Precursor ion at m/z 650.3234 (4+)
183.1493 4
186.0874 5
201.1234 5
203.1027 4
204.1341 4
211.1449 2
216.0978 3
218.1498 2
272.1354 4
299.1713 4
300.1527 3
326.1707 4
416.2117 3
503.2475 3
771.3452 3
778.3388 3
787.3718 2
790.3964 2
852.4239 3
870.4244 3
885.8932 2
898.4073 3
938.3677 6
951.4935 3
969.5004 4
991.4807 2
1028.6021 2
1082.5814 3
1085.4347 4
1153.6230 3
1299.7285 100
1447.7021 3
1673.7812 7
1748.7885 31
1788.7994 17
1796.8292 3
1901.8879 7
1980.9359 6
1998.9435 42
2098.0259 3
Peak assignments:
203.1027,b2
204.1341,y2
216.0978,int TGG
299.1713,int GQL
326.1707,int PLD
416.2117,y4
503.2475,y5
771.3452,y7
870.4244,y8
885.8932,y17-H2O^2
1673.7812,y16
1788.7994,y17
1901.8879,y18
1980.9359,y19-H2O
1998.9435,y19
2098.0259,y20
Sequence: TTGQLVPLDTGGNLHSHVHMSPDGK, 90%
Modifications: none | Molecular formula: C110H176N34O37S | Monoisotopic mass: 2597.2656 Da | Mass error: -0.4 ppm | Protein: Peptidase S9 prolyl oligopeptidase catalytic domain-containing protein (NEMVEDRAFT_v1g163628, A7RWV1)

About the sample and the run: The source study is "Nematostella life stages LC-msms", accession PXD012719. Material from Nematostella vectensis was analysed. Proteins were cut into peptides with trypsin. Source instrument: Q Exactive. Fragment m/z values are singly charged equivalents where a charge could be assigned, and as recorded otherwise.